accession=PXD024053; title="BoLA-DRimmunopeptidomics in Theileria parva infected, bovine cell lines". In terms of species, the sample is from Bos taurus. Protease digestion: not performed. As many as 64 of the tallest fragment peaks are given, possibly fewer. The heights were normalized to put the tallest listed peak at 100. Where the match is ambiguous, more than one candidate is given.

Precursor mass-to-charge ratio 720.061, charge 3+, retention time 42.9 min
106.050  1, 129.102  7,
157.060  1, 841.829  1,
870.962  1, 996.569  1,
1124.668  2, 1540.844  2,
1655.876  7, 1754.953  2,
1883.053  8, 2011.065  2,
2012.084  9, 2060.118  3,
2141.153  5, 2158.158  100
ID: RRSVPTWLKLTSDDVKEQ
Certainty: 90%
Next best: none
Formula: C94H156N28O30
Calculated mass: 2157.1542 Da
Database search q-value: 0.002
Protein match: Small ribosomal subunit protein uS15 (RPS13, Q56JX8)
Position in protein: 19-36
Organism: Bos taurus
Observed mass: 2157.161 Da
Peaks accounted for:
996.569 → b8
1124.668 → b9
1540.844 → b13
1655.876 → b14
1754.953 → b15
1883.053 → b16
2012.084 → b17
870.962 → y15-H2O(2+)
2158.158 → p